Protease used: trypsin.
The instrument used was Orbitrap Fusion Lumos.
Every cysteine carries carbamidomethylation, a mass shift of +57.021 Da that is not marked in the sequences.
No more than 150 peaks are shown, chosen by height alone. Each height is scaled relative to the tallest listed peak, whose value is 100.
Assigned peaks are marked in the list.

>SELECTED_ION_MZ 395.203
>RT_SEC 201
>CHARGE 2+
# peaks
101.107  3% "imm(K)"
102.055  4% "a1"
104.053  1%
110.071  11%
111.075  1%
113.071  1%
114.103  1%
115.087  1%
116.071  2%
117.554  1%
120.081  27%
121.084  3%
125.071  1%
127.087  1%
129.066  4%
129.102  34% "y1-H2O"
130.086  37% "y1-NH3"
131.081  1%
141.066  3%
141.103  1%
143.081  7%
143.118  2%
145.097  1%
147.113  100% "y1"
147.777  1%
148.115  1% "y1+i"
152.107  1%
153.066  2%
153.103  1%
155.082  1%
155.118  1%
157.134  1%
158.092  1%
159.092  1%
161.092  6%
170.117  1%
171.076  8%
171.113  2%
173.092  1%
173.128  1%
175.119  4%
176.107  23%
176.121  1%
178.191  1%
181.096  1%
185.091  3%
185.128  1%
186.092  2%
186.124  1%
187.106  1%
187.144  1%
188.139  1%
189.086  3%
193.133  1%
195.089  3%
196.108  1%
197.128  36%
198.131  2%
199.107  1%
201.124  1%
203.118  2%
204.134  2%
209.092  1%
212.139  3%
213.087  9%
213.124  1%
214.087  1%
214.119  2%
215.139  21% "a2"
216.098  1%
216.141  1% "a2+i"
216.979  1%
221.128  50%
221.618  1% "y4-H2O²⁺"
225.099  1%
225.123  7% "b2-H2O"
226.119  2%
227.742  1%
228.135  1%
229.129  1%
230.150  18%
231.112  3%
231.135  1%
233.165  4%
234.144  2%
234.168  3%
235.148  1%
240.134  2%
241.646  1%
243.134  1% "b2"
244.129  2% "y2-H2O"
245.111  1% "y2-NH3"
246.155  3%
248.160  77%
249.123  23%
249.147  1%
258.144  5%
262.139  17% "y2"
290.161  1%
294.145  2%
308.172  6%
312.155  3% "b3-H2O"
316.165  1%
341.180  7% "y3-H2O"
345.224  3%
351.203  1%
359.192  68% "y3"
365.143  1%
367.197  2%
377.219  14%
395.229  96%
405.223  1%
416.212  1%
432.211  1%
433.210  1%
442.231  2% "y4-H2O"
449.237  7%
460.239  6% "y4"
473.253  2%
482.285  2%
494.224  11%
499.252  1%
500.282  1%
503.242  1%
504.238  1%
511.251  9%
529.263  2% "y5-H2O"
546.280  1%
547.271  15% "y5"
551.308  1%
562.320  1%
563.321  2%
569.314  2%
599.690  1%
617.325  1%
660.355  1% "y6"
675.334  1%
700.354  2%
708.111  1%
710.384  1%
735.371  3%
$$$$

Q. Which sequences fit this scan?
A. ELSTPDK [98%]

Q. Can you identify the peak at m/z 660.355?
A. The peak at m/z 660.355 belongs to y6, i.e. the last 6 residues (LSTPDK), charge 1+.

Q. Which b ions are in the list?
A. b2.

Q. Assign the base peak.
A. The m/z 147.113 peak is y1, meaning the last residue (K), charge 1+.